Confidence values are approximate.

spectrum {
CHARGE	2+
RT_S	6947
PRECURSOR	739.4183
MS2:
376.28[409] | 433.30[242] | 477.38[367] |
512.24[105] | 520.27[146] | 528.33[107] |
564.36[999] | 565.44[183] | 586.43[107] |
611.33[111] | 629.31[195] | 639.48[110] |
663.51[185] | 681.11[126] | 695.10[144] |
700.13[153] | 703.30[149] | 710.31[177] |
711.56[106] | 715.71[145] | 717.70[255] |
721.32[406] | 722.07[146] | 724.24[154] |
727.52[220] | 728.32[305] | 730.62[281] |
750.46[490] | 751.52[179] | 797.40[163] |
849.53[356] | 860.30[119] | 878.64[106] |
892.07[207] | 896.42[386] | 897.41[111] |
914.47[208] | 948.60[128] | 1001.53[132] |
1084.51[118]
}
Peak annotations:
564.36: y(3)
750.46: y(5)
376.28: y(1)
896.42: b(9)-H2O
477.38: y(2)
849.53: y(6)
728.32: b(7)
730.62: precursor-H2O 2+
914.47: b(9)
629.31: b(6)
663.51: y(4)
565.44: y(3) 13C
751.52: y(5) 13C
710.31: b(7)-H2O
797.40: b(8)-H2O
1001.53: b(10)
948.60: y(7)
1084.51: b(11)-H2O
897.41: b(9)-H2O 13C
611.33: b(6)-H2O
512.24: b(5)-H2O
Possible sequences:
  EDLTAVVSVSTK[+229.1629] - 0.99
Modifications: a TMT 6/10/11-plex tag on K12
Formula: C61[13C]4H113N14[15N]O23
Theoretical neutral mass: 1476.8238 Da
Matched intensity: 64%
Protein match: Tight junction protein 2 (TJP2, Q9UDY2)
Protein positions: 704-715
Observed mass: 1476.822 Da
Residues the ladder does not order: E1-A5

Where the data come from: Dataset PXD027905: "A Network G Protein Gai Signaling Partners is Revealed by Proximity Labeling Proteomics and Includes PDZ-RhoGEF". organism=Homo sapiens. Digestion of the proteins employed trypsin. Acquisition details: instrument Orbitrap Fusion, fragmentation CID. The fragment scans are low resolution (about ±0.5 m/z).